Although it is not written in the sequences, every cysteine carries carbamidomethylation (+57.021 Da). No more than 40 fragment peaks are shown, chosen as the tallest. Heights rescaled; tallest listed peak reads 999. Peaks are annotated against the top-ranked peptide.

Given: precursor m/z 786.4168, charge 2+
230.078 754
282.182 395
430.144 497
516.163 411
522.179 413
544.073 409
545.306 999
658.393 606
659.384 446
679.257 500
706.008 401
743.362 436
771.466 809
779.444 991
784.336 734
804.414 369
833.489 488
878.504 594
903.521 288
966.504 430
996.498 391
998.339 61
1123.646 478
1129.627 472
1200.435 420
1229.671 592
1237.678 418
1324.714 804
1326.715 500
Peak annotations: 230.08 b2+ | 545.31 y4+ | 658.39 y5+ | 771.47 y6+ | 784.34 b7-NH3+ | 1229.67 y10+
Match: DNITEEVLLQEIR [probable]
Modifications: none
Elemental formula: C67H114N18O25
Calculated mass: 1570.8203 Da
Backbone bonds with an ion: 5 of 12
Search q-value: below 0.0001
Measured neutral mass: 1570.819 Da
Order taken from the database: D1-N2, T4-V7, Q10-R13

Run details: Sample origin: Arabidopsis thaliana. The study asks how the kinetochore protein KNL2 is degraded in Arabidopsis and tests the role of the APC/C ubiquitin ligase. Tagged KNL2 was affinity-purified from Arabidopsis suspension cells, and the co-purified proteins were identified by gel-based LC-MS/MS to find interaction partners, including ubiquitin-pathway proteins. Peptides were generated by digestion with trypsin. Analysis was carried out on maXis.